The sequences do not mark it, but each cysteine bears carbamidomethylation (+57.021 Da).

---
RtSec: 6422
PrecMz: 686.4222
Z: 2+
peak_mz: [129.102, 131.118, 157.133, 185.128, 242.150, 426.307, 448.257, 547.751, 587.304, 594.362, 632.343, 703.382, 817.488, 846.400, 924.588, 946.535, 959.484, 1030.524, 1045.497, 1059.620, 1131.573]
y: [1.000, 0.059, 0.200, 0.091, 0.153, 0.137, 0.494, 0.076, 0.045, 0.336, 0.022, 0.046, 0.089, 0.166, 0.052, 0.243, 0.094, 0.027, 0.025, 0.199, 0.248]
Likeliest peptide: AIKIEAAKVPGFK, 90%
Formula: C65H110N16O16
Calculated mass: 1370.8286 Da
Precursor mass error: +0.9 ppm
Bonds covered: 5 of 12
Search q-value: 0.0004
Organism: Pseudomonas putida
Precursor neutral mass: 1370.830 Da
Stretches of unproven order: A1-I2, A6-V9, P10-K13
Assignments:
129.102: y1-H2O
157.133: a2
185.128: b2
426.307: b4
448.257: y4
594.362: y11++
817.488: y8
924.588: b9
946.535: y9
1059.620: y10
Likely interfering peptide: LQTAICVFHQR/2 at m/z 686.86, with b2 242.150, y4 587.304, y6 846.400, y7 959.484, y8 1030.524, y9 1131.573

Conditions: Sample: Pseudomonas putida KT2440. Conditions of this sample: strain: PaW85 (KT2440 isogenic); material: whole cells; genotype: truA deletion; medium: M9 glucose + casamino acids; time: mid-log phase. Proteins were subjected to digestion with trypsin. Data were collected on LTQ Orbitrap XL.